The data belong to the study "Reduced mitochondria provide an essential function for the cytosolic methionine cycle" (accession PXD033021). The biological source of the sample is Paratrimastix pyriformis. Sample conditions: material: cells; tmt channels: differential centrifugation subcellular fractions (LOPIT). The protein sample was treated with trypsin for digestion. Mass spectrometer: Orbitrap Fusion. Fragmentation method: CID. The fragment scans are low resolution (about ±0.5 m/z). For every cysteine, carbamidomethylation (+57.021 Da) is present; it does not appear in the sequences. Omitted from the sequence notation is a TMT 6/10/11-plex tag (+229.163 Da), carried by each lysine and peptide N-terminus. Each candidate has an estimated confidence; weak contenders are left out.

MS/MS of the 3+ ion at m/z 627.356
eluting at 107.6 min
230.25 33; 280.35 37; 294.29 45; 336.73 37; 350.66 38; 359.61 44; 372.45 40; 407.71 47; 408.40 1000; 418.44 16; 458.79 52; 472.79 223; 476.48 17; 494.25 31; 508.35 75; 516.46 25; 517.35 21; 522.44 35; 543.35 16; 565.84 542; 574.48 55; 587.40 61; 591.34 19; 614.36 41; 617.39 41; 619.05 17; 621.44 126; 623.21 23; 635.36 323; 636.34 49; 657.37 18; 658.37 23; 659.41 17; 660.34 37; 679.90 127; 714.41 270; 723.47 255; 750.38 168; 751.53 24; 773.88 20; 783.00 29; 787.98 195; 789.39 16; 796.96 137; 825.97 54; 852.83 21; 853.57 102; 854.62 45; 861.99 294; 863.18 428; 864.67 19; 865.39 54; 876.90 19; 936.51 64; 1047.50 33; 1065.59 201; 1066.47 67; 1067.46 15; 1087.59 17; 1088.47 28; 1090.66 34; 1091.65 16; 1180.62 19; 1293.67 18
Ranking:
1. KLDEADDLSFLR - very high
Modifications: only the fixed ones; Intensity explained: 71%; Cleavages seen: 11 of 11; Protein match: Dynein light chain roadblock (PAPYR_4000, A0ABQ8URF1); Residues: 59-70; Organism: Paratrimastix pyriformis
Assignments:
230.25 33 ?; 280.35 37 ?; 294.29 45 b1++; 336.73 37 ?; 350.66 38 b2++; 359.61 44 ?; 372.45 40 ?; 407.71 47 ?; 408.40 1000 b3++; 418.44 16 ?; 458.79 52 ?; 472.79 223 b4++; 476.48 17 ?; 494.25 31 ?; 508.35 75 b5++; 516.46 25 ?; 517.35 21 ?; 522.44 35 ?; 543.35 16 ?; 565.84 542 b6++; 574.48 55 ?; 587.40 61 b1; 591.34 19 ?; 614.36 41 b7-H2O++; 617.39 41 y5-H2O; 619.05 17 ?; 621.44 126 parent-H2O+++; 623.21 23 ?; 635.36 323 y5; 636.34 49 y5 isotope; 657.37 18 ?; 658.37 23 ?; 659.41 17 ?; 660.34 37 ?; 679.90 127 b8++; 714.41 270 b9-H2O++; 723.47 255 b9++; 750.38 168 y6; 751.53 24 y6 isotope; 773.88 20 ?; 783.00 29 ?; 787.98 195 b10-H2O++; 789.39 16 ?; 796.96 137 b10++; 825.97 54 ?; 852.83 21 ?; 853.57 102 b11++; 854.62 45 ?; 861.99 294 ?; 863.18 428 ?; 864.67 19 ?; 865.39 54 y7; 876.90 19 ?; 936.51 64 y8; 1047.50 33 y9-H2O; 1065.59 201 y9; 1066.47 67 y9 isotope; 1067.46 15 ?; 1087.59 17 ?; 1088.47 28 ?; 1090.66 34 ?; 1091.65 16 ?; 1180.62 19 y10; 1293.67 18 y11